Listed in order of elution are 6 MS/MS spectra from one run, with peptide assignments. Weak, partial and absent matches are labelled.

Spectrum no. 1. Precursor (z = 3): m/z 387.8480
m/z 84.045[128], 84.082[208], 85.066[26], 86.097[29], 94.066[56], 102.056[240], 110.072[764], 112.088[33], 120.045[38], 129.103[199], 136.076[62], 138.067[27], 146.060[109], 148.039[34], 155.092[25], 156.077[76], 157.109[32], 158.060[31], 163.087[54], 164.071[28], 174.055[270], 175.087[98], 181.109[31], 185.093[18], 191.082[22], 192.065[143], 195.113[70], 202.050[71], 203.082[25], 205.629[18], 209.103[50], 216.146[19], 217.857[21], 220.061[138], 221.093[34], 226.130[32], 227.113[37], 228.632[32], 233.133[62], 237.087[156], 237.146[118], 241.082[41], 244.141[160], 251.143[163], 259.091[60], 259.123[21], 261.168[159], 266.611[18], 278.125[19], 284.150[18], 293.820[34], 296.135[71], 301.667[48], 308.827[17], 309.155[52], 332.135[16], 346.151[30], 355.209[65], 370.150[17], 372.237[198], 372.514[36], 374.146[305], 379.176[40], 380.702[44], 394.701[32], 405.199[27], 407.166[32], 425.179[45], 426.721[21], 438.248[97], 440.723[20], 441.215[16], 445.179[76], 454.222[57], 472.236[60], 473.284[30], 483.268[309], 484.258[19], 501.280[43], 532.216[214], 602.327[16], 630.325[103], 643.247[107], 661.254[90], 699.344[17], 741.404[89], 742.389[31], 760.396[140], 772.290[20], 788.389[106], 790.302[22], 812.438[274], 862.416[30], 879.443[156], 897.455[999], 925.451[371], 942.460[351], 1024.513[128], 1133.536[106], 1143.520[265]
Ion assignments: none made
Possible peptides: unassigned
Precursor neutral mass: 1160.522 Da

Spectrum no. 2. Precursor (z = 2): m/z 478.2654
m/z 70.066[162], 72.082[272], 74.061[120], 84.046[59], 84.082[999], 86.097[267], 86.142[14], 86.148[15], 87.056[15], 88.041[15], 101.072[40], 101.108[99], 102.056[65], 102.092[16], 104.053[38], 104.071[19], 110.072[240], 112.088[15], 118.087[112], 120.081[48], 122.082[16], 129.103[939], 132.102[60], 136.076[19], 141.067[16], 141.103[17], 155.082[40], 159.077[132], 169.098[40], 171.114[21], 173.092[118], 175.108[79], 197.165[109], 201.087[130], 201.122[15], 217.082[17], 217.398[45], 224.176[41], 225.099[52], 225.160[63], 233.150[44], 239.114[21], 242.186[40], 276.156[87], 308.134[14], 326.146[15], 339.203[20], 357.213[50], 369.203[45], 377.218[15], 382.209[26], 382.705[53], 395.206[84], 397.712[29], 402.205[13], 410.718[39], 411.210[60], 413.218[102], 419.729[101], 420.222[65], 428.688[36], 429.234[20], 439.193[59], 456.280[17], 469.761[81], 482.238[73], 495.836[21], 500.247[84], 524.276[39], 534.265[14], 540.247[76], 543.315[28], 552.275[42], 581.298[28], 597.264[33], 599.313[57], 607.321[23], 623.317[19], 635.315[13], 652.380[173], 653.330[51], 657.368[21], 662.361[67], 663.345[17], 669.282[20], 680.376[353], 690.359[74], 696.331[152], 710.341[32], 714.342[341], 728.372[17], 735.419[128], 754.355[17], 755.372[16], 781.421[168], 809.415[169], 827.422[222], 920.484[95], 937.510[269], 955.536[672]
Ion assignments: {"y1": 118.087, "y2": 175.108, "y3": 276.156, "y4": 413.218, "y5": 500.247, "b2": 159.077, "b5": 456.280, "b6": 543.315, "b7": 680.376, "b8": 781.421, "b9(2+)": 419.729, "y4-H2O": 395.206, "y5-H2O": 482.238, "b2-H2O": 141.067, "b7-H2O": 662.361, "b8-H2O(2+)": 382.209, "b9-H2O(2+)": 410.718, "a7": 652.380, "internal SHT-H2O": 308.134, "internal SHT": 326.146, "imm(V)": 72.082, "imm(T)": 74.061, "imm(L/I)": 86.097, "imm(H)": 110.072}
Possible peptides:
- SAIAISHTGV (strong)
Formula: C41H70N12O14; Theoretical neutral mass: 954.5134 Da; Cleavages seen: 6 of 9; Taxon: Homo sapiens; Precursor neutral mass: 954.516 Da; Order not fixed by the main ion series: S1-A2, I3-I5

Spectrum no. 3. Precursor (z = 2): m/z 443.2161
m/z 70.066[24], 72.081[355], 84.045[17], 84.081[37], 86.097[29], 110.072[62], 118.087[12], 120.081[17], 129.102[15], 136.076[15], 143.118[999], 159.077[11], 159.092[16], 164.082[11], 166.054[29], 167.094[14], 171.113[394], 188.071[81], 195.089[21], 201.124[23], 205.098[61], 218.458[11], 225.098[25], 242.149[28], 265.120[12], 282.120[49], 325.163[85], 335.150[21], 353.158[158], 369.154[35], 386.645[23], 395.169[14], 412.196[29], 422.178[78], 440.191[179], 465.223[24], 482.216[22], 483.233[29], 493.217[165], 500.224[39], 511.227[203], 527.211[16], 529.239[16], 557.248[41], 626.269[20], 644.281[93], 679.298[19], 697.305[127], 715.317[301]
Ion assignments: {"y1": 205.098, "y4": 500.224, "y5": 557.248, "y6": 644.281, "y7": 715.317, "b2": 171.113, "b3": 242.149, "y4-H2O": 482.216, "y6-H2O": 626.269, "y7-H2O": 697.305, "a2": 143.118, "internal AS": 159.077, "internal GH-CO": 167.094, "internal GH": 195.089, "internal HS": 225.098, "internal SGH": 282.120, "internal ASGH": 353.158, "internal SGHS": 369.154, "imm(V)": 72.081, "imm(H)": 110.072, "imm(W)": 159.092}
Possible peptides:
- AVASGHSAW (strong)
Formula: C39H56N12O12; Theoretical neutral mass: 884.4141 Da; Cleavages seen: 5 of 8; Taxon: Homo sapiens; Precursor neutral mass: 884.418 Da; Order not fixed by the main ion series: A1-V2, H6-A8

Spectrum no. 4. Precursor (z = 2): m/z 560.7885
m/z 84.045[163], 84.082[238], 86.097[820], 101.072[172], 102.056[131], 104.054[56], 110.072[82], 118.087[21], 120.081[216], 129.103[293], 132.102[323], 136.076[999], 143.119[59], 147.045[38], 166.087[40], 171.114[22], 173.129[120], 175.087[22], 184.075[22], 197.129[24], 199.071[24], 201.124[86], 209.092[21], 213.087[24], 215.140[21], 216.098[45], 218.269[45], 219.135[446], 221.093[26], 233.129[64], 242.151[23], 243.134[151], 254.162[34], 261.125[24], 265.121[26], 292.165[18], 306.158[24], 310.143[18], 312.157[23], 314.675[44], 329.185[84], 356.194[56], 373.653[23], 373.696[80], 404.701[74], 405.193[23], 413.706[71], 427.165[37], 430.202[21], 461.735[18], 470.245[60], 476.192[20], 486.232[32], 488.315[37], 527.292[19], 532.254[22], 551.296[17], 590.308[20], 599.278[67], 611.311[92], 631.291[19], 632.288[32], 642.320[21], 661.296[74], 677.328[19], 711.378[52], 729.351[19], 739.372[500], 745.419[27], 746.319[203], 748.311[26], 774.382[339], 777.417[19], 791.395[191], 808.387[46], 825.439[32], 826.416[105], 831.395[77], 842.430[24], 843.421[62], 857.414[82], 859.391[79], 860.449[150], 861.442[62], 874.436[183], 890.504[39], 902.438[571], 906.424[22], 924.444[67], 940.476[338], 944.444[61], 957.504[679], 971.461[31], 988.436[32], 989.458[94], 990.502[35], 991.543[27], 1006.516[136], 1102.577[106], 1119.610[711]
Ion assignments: none made
Possible peptides: not identified
Precursor neutral mass: 1119.562 Da

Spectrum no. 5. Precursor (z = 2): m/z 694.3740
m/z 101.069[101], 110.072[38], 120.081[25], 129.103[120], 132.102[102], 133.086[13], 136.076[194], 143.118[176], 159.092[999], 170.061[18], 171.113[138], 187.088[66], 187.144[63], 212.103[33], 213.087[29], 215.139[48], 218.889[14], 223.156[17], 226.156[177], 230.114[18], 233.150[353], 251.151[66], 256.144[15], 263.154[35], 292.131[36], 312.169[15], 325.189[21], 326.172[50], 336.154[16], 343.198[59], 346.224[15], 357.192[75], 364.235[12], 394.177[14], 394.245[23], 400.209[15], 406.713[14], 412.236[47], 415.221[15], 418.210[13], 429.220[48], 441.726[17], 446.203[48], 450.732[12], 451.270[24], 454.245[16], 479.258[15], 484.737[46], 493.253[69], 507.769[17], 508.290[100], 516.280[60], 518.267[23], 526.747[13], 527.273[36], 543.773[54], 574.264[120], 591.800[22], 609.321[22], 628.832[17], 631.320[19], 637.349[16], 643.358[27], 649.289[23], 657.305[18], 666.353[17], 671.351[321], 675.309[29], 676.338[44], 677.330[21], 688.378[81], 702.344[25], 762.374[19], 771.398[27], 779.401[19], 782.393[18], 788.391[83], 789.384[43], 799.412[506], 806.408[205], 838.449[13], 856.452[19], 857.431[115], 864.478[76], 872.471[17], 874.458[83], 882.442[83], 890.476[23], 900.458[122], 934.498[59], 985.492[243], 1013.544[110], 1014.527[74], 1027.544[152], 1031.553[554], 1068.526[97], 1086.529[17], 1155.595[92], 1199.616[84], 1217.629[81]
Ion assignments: {"y1": 132.102, "y2": 233.150, "y8": 806.408, "y9": 934.498, "y10": 1031.553, "y10(2+)": 516.280, "y11": 1217.629, "y11(2+)": 609.321, "b2": 171.113, "b3": 357.192, "b4": 454.245, "b9": 864.478, "b10": 1027.544, "b11": 1155.595, "b12(2+)": 628.832, "y2-H2O": 215.139, "y3-H2O": 343.198, "y8-H2O": 788.391, "y8-NH3": 789.384, "y10-H2O": 1013.544, "y10-NH3": 1014.527, "y10-NH3(2+)": 507.769, "y11-H2O": 1199.616, "a2": 143.118, "internal QT-H2O": 212.103, "internal PK": 226.156, "internal QT": 230.114, "internal YQ": 292.131, "internal PKPA": 394.245, "internal WPK": 412.236, "internal PAGGY": 446.203, "internal PKPAG": 451.270, "internal PKPAGG": 508.290, "internal PAGGYQ": 574.264, "imm(Y)": 136.076, "imm(W)": 159.092}
Possible peptides:
- AVWPKPAGGYQTI (very strong)
Formula: C66H98N16O17; Theoretical neutral mass: 1386.7296 Da; Cleavages seen: 8 of 12; Taxon: Homo sapiens; Precursor neutral mass: 1386.733 Da; Order not fixed by the main ion series: A1-V2, P6-G9

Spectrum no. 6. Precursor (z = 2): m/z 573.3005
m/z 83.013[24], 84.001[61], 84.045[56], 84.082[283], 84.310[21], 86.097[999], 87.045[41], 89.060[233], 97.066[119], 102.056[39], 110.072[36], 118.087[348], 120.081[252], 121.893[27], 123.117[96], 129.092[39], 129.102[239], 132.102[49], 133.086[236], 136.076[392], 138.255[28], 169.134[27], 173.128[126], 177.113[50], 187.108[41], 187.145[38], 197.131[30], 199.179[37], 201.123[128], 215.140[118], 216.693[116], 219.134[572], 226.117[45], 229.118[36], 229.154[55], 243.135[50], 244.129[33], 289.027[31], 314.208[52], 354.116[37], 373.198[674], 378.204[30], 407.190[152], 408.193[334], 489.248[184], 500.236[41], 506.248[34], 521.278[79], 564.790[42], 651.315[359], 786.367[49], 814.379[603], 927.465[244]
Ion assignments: {"y1": 118.087, "y2": 219.134, "b2": 244.129, "b3": 407.190, "b5": 651.315, "b6": 814.379, "b7": 927.465, "y2-H2O": 201.123, "y3-H2O": 314.208, "b2-H2O": 226.117, "b8-NH3(2+)": 506.248, "prec-NH3(2+)": 564.790, "internal LT-CO": 187.145, "internal LT-H2O": 197.131, "internal LT": 215.140, "internal YLT": 378.204, "internal YPF": 408.193, "internal PFYL": 521.278, "imm(K-NH3)": 84.082, "imm(L/I)": 86.097, "imm(F)": 120.081, "imm(Y)": 136.076}
Possible peptides:
- KDYPFYLTV (strong)
Formula: C57H80N10O15; Theoretical neutral mass: 1144.5805 Da; Cleavages seen: 6 of 8; Taxon: Homo sapiens; Precursor neutral mass: 1144.586 Da; Order not fixed by the main ion series: K1-D2, P4-F5

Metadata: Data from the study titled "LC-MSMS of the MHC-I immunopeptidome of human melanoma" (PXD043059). The sample was prepared from Homo sapiens. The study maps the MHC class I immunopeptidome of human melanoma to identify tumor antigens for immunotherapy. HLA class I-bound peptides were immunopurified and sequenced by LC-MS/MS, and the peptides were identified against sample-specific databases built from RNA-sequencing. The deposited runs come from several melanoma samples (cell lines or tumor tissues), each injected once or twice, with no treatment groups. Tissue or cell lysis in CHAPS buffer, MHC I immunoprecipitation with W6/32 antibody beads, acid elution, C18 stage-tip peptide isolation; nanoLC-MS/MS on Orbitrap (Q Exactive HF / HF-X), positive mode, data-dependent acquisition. Experimental condition: extract: MHC class I immunoprecipitated peptides. A protease was not used on the sample before the peptides were measured.